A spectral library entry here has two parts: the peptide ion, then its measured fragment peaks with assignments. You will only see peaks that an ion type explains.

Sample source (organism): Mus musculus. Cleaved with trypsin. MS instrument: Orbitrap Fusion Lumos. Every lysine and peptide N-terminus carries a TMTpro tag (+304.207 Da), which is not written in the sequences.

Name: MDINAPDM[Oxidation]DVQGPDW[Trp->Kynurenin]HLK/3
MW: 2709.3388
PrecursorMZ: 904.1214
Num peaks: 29
110.071 72 immonium H
213.086 84 int(PD)
305.214 119 cleaved tag
360.121 57 int(PDM[Oxidation])
408.259 61 a1
436.254 169 b1
451.319 674 y1
475.148 281 int(PDM[Oxidation]D)
551.280 612 b2
564.403 663 y2
664.365 289 b3
701.461 466 y3
750.413 68 a4
778.407 654 b4
821.449 156 a5
849.443 999 b5
874.509 62 y4-NH3
891.536 143 y4
1006.555 46 y5
1061.524 163 b7
1103.616 181 y6
1160.637 407 y7
1259.586 148 b9-CH4SO
1270.681 93 y8-H2O
1271.672 160 y8-NH3
1323.586 91 b9
1358.656 47 b10-CH4SO
1387.763 71 y9
1797.908 84 y13-CH4SO
Certainty: fairly confident

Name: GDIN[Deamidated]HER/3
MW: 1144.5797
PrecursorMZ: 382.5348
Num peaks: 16
110.071 309 immonium H
175.118 407 y1
253.092 167 int(N[Deamidated]H)
267.108 73 int(HE)
304.160 325 y2
305.213 81 cleaved tag
424.192 79 y3-NH3
441.219 941 y3
477.261 999 b2
538.234 83 y4-H2O
556.245 413 y4
590.346 54 b3
651.319 46 y5-H2O
669.330 113 y5
705.371 77 b4
784.354 46 y6
Certainty: confident

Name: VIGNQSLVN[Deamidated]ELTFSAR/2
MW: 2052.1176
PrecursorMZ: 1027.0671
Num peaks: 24
158.092 58 y1-NH3
175.119 214 y1
229.130 64 y2-NH3
305.214 213 cleaved tag
316.163 76 y3-NH3
333.188 89 y3
376.288 309 a1
404.283 681 b1
480.254 67 y4
517.368 213 b2
581.306 50 y5
688.433 49 b4
694.388 180 y6
805.422 120 y7-H2O
816.490 71 b5
823.432 999 y7
903.524 53 b6
921.438 62 y8-NH3
938.457 420 y8
1016.605 97 b7
1037.522 52 y9
1115.674 84 b8
1536.767 79 y14
1649.841 69 y15
Certainty: confident

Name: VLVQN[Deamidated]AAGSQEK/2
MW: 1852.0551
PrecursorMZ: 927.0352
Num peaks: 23
305.214 311 cleaved tag
376.287 364 a1
404.282 999 b1
451.319 371 y1
517.366 619 b2
580.362 241 y2
588.439 77 a3
616.434 455 b3
708.420 71 y3
716.498 60 a4
744.492 269 b4
795.453 82 y4
852.474 214 y5
859.520 449 b5
923.510 219 y6
930.555 132 b6
994.548 688 y7
1001.594 93 b7
1109.573 384 y8
1220.608 137 y9-NH3
1237.633 163 y9
1336.704 91 y10
1449.781 142 y11
Certainty: confident